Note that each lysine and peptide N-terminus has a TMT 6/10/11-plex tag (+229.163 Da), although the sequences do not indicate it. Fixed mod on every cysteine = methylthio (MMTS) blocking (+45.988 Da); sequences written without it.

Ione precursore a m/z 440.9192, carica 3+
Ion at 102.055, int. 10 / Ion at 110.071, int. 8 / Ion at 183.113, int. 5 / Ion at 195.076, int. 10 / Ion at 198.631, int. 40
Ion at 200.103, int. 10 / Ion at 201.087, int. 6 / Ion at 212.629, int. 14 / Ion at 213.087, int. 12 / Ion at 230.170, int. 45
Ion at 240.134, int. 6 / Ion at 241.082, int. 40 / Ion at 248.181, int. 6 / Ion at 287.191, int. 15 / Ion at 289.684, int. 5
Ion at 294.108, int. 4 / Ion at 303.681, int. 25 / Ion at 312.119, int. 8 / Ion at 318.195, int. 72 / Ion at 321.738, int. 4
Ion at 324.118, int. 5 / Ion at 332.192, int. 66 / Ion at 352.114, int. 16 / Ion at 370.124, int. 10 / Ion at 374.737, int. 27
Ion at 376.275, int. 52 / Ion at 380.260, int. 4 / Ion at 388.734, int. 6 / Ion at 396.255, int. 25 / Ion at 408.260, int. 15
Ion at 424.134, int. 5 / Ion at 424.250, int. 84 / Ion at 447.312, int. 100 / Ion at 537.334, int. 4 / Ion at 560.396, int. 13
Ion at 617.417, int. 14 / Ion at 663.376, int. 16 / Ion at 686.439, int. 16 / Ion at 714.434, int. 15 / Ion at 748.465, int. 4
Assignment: GHLS(ph)GLAK [99%]
Modifications: phosphorylation on S4 | Precursor mass error: -0.8 ppm | Backbone bonds with an ion: 7 of 7 | Organism: Mus musculus | Measured neutral mass: 1319.736 Da | Residues whose order the peaks leave open: none
Marked peaks: 110.071 imm. H | 212.629 b(2)++ | 230.170 intact tag | 287.191 b(1) | 303.681 b(4)-H3PO4++ | 332.192 b(5)-H3PO4++ | 376.275 y(1) | 388.734 b(6)-H3PO4++ | 396.255 a(2) | 408.260 prec-H3PO4+++ | 424.250 b(2) | 447.312 y(2) | 537.334 b(3) | 560.396 y(3) | 617.417 y(4) | 663.376 b(5)-H3PO4 | 686.439 y(5)-H3PO4

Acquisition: The sample is from Mus musculus. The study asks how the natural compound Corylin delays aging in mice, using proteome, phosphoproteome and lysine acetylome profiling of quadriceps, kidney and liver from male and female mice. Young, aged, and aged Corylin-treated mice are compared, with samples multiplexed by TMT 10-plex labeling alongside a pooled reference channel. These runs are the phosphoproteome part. Sample conditions: strain: C57BL/6J; material: quadriceps muscle; extract: TiO2 phosphopeptide enrichment (acetyl-lysine flow-through); sex: male; mixed groups: young, aged, aged + Corylin, pooled reference. The proteins were cleaved with trypsin. Spectrometer: Orbitrap Fusion Lumos.